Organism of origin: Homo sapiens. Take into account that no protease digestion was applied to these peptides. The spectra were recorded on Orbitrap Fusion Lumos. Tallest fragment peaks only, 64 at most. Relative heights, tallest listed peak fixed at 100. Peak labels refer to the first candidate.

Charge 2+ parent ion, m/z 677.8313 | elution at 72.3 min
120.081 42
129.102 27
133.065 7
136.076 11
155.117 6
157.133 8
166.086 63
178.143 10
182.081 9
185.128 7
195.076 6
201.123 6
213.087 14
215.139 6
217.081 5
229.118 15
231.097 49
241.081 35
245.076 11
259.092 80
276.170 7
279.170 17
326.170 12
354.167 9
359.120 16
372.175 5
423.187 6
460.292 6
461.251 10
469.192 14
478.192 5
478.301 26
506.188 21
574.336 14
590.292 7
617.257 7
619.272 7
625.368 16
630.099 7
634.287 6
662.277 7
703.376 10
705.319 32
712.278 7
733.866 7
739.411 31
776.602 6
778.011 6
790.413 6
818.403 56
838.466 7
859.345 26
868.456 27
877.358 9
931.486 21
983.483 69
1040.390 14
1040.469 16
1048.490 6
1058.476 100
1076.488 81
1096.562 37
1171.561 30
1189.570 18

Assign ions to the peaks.
imm(F) 120.081 | internal AL-CO 157.133 | y1 166.086 | internal AL 185.128 | internal ID-CO 201.123 | internal DE-CO 217.081 | internal ID 229.118 | a2 231.097 | b2-H2O 241.081 | internal DE 245.076 | b2 259.092 | internal FK 276.170 | y2 279.170 | b3-H2O 354.167 | internal DEN 359.120 | b3 372.175 | y4-H2O 460.292 | internal NFKA 461.251 | b4-H2O 469.192 | y4 478.301 | internal DENF 506.188 | y5 625.368 | b6-H2O 712.278 | y6 739.411 | b7-H2O 859.345 | y7 868.456 | b7 877.358 | y8 983.483 | a9 1048.490 | b9-H2O 1058.476 | b9 1076.488 | y9 1096.562 | b10-H2O 1171.561 | b10 1189.570

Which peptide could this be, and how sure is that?
EEIDENFKALF
P(correct): 99%
Could also be: n/a

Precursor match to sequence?
Error in ppm: +2.1 (calculated m/z 677.8299).

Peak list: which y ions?
y1, y2, y4, y5, y6, y7, y8 and y9.